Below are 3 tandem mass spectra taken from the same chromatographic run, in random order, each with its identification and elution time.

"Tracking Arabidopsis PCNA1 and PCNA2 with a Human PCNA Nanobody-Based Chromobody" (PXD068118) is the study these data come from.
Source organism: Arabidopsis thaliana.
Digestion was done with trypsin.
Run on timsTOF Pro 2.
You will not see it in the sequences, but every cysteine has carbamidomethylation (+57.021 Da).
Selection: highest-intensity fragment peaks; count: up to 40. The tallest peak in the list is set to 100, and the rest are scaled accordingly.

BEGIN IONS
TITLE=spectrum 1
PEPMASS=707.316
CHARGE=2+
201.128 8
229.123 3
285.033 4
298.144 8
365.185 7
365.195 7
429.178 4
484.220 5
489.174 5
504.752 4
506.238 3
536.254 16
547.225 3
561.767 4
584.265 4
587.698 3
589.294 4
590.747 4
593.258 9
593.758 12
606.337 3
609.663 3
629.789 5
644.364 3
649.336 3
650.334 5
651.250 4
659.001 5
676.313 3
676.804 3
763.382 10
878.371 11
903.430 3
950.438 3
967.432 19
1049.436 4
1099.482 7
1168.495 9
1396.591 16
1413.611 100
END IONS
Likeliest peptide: N(deam)LSMGM(ox)NLGNMSK
Confidence in the match: 0.98
Other contenders: none found
Assigned peaks: b3-H2O (298.144), y3 (365.185), b4-H2O (429.178), y9^2 (484.220), y5 (536.254), y11^2 (593.258), y11^2 13C (593.758), y6 (649.336), b6 (651.250), y7 (763.382), b8 (878.371), y9-CH4SO (903.430), y9 (967.432), b10 (1049.436), y11-NH3 (1168.495), parent (1413.611)
RT: 37.4 min

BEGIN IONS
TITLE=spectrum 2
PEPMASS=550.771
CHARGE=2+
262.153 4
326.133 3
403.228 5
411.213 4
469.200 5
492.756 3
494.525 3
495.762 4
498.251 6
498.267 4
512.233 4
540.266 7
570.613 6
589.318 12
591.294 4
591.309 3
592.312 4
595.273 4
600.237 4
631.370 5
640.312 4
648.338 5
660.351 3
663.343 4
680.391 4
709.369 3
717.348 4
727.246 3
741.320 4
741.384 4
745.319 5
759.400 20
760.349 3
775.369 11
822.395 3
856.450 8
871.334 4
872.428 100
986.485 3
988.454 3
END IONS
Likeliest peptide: IDPN(deam)AWVER
Confidence in the match: 0.98
Other contenders: none found
Assigned peaks: y3 (403.228), b5 (512.233), y4 (589.318), y5 (660.351), y6 (775.369), y7 (872.428)
RT: 27.6 min

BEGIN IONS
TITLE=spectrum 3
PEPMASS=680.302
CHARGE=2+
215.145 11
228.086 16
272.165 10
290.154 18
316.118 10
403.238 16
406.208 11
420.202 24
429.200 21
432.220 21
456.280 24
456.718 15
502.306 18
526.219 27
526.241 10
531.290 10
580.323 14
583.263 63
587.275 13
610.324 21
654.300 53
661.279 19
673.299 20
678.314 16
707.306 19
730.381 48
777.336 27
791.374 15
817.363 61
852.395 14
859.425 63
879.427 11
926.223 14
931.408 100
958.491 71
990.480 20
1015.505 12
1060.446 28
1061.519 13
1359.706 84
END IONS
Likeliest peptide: N(deam)ALENYAYNMR
Confidence in the match: 0.98
Other contenders: none found
Assigned peaks: a3 (272.165), y3 (420.202), b4 (429.200), b5-NH3 (526.219), y4 (583.263), y9^2 (587.275), y5 (654.300), b7 (777.336), y6 (817.363), y7 (931.408), y8 (1060.446)
RT: 42.0 min